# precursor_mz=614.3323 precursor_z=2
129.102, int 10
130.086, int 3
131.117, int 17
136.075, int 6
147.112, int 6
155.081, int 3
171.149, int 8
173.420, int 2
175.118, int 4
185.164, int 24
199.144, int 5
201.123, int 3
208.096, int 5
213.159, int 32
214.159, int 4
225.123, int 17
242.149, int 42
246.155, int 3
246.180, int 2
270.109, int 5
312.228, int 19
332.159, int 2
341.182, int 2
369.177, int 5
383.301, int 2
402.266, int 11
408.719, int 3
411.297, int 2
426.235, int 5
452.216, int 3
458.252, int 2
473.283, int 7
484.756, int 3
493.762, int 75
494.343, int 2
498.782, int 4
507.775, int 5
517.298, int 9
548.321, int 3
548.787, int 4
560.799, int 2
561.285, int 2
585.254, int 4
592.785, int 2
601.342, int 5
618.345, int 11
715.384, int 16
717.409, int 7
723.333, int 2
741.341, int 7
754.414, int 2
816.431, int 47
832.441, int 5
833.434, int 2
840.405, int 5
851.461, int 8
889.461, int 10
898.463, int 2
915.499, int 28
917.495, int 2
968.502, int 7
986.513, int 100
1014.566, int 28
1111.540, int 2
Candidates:
1. IQPGDVTDGVVK | 99%
Modified residues: none
Chemical formula: C53H90N14O19
Theoretical neutral mass: 1226.6507 Da
Mass error: -0.5 ppm
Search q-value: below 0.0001
From protein: 4-hydroxy-3-methylbut-2-enyl diphosphate reductase (ispH, C0D1C6)
Position in protein: 482-493
Organism: [Clostridium] asparagiforme
Neutral mass: 1226.650 Da
Stretches of unproven order: I1-Q2, G9-V10
Annotation: 129.102 -> y(1)-H2O; 130.086 -> y(1)-NH3; 147.112 -> y(1); 155.081 -> PG internal; 171.149 -> VV-CO internal; 199.144 -> VV internal; 201.123 -> VT internal; 225.123 -> b(2)-NH3; 242.149 -> b(2); 246.180 -> y(2); 270.109 -> PGD internal; 369.177 -> PGDV internal; 402.266 -> y(4); 484.756 -> y(10)-H2O^2; 493.762 -> y(10)^2; 517.298 -> y(5); 548.787 -> y(11)-H2O^2; 585.254 -> PGDVTD internal; 618.345 -> y(6); 717.409 -> y(7); 832.441 -> y(8); 889.461 -> y(9); 968.502 -> y(10)-H2O; 986.513 -> y(10)
Likely interfering peptide: LVVVTNQAGVAR, charge 2, m/z 613.86; its peaks: 175.118 -> y(1); 213.159 -> b(2); 246.155 -> y(2); 312.228 -> b(3); 411.297 -> b(4); 473.283 -> y(5); 601.342 -> y(6); 715.384 -> y(7); 816.431 -> y(8); 915.499 -> y(9); 1014.566 -> y(10)

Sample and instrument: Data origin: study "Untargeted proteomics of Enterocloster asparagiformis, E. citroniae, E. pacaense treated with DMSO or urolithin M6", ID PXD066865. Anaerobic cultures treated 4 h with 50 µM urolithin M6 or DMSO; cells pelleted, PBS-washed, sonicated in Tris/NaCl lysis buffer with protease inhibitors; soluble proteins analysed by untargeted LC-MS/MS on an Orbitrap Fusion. The protease here was trypsin. Acquisition instrument: Orbitrap Fusion.